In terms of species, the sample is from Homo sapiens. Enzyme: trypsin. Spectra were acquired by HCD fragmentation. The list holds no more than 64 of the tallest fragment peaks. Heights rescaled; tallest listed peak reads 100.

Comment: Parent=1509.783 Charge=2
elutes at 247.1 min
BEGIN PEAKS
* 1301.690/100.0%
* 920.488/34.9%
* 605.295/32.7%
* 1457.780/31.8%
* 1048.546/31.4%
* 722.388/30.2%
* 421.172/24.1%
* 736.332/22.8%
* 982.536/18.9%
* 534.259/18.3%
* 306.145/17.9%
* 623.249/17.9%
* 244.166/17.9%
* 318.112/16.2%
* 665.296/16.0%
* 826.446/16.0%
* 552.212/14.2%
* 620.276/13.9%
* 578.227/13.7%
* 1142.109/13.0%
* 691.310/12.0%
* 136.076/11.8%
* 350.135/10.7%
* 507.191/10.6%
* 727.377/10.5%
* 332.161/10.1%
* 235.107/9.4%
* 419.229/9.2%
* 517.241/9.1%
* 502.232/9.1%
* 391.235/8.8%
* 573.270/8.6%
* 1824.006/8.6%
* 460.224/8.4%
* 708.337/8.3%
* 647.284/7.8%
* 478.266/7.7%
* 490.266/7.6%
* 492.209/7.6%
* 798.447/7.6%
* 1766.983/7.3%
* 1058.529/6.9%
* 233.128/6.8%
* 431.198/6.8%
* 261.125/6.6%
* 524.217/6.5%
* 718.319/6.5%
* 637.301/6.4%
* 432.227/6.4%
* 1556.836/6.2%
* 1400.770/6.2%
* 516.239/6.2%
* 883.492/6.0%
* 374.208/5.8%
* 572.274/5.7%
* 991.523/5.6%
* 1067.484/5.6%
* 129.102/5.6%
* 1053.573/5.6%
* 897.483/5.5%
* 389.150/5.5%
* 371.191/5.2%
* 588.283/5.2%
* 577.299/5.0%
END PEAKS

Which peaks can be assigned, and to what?
1301.690 y13, 920.488 y8, 1457.780 y15, 1048.546 y10, 722.388 y6, 421.172 int DAYA, 736.332 b7, 306.145 int AYA, 244.166 y2, 318.112 b3, 665.296 b6, 552.212 b5, 1142.109 y24++, 136.076 imm. Y, 350.135 int DAY, 332.161 int APY, 235.107 int AY, 419.229 int AYAL, 517.241 int PYAGAG, 391.235 y3, 1824.006 y19, 708.337 a7, 647.284 b6-H2O, 478.266 y4, 1766.983 y18, 233.128 int PY-CO, 261.125 int PY, 524.217 a5, 718.319 b7-H2O, 637.301 a6, 1556.836 y16, 374.208 y3-NH3, 991.523 y9, 1067.484 b10, 129.102 y1-H2O

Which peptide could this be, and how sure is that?
#1 MDAYALAPYAGAGPLVGVPGVGAPTPFSFPK (prob. 0.99)

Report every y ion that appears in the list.
y2, y3, y4, y6, y8, y9, y10, y13, y15, y16, y18, y19 and y24.